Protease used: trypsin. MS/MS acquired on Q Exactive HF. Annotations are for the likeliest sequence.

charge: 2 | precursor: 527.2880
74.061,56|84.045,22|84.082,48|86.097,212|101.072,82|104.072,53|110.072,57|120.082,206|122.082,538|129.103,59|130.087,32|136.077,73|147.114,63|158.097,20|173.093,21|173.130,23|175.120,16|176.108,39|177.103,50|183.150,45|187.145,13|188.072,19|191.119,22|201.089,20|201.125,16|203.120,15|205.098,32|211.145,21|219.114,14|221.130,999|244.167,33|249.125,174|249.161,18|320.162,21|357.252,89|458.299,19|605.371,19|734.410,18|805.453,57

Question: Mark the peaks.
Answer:
  221.13 a2
  86.10 imm(L/I)
  120.08 imm(F)
  249.13 b2
  357.25 y3
  147.11 y1
  129.10 y1-H2O
  805.45 y7
  74.06 a1
  84.08 imm(K-NH3)
  183.15 internal PL-CO
  130.09 y1-NH3
  84.05 imm(E-H2O)
  191.12 internal FA-CO
  173.09 internal AE-CO
  211.15 internal PL
  320.16 b3
  201.09 internal AE
  605.37 y5
  458.30 y4
  734.41 y6
  219.11 internal FA

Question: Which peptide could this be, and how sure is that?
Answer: TFAEFTPLK 99%